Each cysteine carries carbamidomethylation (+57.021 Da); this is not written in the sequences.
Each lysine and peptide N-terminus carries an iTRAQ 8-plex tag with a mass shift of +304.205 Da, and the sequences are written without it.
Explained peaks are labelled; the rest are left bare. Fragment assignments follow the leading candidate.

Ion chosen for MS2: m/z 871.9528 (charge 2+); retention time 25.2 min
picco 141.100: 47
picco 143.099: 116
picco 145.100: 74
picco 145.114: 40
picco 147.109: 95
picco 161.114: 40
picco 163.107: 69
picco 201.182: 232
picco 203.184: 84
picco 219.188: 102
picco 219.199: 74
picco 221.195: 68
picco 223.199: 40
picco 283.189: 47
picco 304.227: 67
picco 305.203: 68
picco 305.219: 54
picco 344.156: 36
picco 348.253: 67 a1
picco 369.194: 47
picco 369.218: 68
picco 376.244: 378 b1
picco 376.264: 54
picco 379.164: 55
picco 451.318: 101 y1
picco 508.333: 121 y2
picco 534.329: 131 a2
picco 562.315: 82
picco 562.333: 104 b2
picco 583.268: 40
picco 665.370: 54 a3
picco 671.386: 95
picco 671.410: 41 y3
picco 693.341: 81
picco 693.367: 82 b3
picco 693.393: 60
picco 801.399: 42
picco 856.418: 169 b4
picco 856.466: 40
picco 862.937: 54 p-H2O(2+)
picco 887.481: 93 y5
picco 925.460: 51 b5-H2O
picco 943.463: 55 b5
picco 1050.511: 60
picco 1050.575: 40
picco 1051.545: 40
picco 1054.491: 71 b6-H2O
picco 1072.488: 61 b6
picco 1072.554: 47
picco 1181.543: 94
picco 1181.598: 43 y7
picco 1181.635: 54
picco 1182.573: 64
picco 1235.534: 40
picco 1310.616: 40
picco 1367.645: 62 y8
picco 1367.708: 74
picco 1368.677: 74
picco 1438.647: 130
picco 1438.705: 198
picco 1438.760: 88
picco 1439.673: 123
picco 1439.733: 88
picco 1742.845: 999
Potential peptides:
* AWMYSEYGK [99%]
Backbone bonds with an ion: 8 of 8 | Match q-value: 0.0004 | Species: Arachis hypogaea

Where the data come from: Taxonomy: Arachis hypogaea. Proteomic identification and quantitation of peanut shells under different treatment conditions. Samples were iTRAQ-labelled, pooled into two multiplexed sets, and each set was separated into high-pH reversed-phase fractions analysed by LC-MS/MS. The sample: run type: fraction series; material: shell; extract: high-pH reversed-phase peptide fraction; itraq channels: mixed treatment conditions. Proteins were cut into peptides with trypsin. MS used: TripleTOF 5600.